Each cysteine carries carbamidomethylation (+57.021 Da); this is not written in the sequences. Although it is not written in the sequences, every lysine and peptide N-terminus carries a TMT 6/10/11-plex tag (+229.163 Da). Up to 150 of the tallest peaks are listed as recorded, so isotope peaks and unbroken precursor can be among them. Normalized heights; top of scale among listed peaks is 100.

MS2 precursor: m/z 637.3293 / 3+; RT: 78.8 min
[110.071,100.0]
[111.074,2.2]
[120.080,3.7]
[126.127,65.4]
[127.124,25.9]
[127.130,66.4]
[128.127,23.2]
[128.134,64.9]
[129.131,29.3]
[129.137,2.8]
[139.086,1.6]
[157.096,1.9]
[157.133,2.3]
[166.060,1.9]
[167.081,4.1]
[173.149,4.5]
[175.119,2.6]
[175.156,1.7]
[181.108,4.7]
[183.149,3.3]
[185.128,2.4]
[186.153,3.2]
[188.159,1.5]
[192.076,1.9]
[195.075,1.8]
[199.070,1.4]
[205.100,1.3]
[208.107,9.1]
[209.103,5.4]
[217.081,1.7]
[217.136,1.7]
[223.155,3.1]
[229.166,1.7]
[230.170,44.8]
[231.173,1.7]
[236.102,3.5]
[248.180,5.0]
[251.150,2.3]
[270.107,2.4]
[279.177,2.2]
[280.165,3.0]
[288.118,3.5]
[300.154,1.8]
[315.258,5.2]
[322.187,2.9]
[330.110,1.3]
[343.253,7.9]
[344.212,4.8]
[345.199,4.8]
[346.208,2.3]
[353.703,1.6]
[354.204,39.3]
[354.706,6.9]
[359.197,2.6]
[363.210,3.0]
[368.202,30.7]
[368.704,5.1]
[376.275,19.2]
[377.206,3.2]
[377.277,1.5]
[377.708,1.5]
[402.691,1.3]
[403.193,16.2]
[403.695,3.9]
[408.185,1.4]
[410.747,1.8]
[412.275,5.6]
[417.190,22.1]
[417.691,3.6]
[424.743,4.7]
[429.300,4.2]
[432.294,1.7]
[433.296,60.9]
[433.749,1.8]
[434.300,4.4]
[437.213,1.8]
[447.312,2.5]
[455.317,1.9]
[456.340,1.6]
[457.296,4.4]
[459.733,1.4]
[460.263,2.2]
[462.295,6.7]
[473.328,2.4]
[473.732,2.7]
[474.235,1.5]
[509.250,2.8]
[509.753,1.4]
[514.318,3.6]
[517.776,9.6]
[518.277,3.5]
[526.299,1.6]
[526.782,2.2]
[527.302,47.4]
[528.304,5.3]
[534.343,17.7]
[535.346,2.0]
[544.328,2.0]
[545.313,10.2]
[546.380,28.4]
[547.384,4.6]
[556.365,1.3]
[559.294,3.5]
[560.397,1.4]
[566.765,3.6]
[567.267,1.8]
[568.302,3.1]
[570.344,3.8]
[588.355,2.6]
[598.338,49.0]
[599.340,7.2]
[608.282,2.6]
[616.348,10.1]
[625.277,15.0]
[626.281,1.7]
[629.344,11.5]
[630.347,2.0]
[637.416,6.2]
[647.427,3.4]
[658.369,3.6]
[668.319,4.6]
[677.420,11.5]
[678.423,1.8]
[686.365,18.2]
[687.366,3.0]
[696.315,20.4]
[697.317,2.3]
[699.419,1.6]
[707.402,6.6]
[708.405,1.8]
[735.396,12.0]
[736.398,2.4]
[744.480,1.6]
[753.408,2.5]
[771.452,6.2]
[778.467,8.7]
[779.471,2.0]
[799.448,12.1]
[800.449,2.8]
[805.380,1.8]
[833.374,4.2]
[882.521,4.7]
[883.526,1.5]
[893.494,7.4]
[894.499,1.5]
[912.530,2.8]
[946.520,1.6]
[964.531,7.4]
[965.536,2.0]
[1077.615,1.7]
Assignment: IS(ph)DAHLADTMIGK
Confidence: 90%
PTMs: phosphorylation on S2; Calculated mass: 1908.9786 Da; Error: -6.6 ppm; Taxon: Homo sapiens; Precursor neutral mass: 1908.966 Da
Fragment matches: {"110.071": "Imm-H", "111.074": "Imm-H M+1", "126.127": "tag reporter", "127.124": "tag reporter", "127.130": "tag reporter", "128.127": "tag reporter", "128.134": "tag reporter", "129.131": "tag reporter", "129.137": "tag reporter", "157.133": "LA-CO internal", "181.108": "AH-CO internal", "185.128": "LA internal", "199.070": "DT-H2O internal", "209.103": "AH internal", "217.081": "DT internal", "223.155": "HL-CO internal", "230.170": "tag ion", "231.173": "tag ion M+1", "251.150": "HL internal", "270.107": "ADT-H2O internal", "288.118": "ADT internal", "300.154": "LAD internal", "315.258": "a1", "322.187": "AHL internal", "343.253": "b1", "368.202": "b5-H3PO4++", "368.704": "b5-H3PO4++ M+1", "376.275": "y1", "377.277": "y1 M+1", "408.185": "b5-H2O++", "412.275": "b2-H3PO4", "417.190": "b5++", "417.691": "b5++ M+1", "424.743": "b6-H3PO4++", "433.296": "y2", "434.300": "y2 M+1", "437.213": "DAHL internal", "460.263": "b7-H3PO4++", "473.732": "b6++", "474.235": "b6++ M+1", "509.250": "b7++", "509.753": "b7++ M+1", "517.776": "b8-H3PO4++", "518.277": "b8-H3PO4++ M+1", "527.302": "b3-H3PO4", "528.304": "b3-H3PO4 M+1", "546.380": "y3", "547.384": "y3 M+1", "566.765": "b8++", "567.267": "b8++ M+1", "568.302": "b9-H3PO4++", "598.338": "b4-H3PO4", "599.340": "b4-H3PO4 M+1", "608.282": "b9-H2O++", "625.277": "b3", "626.281": "b3 M+1", "668.319": "a4", "677.420": "y4", "678.423": "y4 M+1", "696.315": "b4", "697.317": "b4 M+1", "735.396": "b5-H3PO4", "736.398": "b5-H3PO4 M+1", "778.467": "y5", "779.471": "y5 M+1", "805.380": "a5", "833.374": "b5", "893.494": "y6", "894.499": "y6 M+1", "946.520": "y7-H2O", "964.531": "y7", "965.536": "y7 M+1", "1077.615": "y8"}

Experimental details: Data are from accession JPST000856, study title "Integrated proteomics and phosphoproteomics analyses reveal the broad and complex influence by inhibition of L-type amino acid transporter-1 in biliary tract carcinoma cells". Sample species: Homo sapiens. Sample details: strain: HuCCT1; material: biliary tract cancer cells; extract: IMAC phosphopeptide enrichment. Digestion was done with trypsin. Instrument of acquisition: Q Exactive.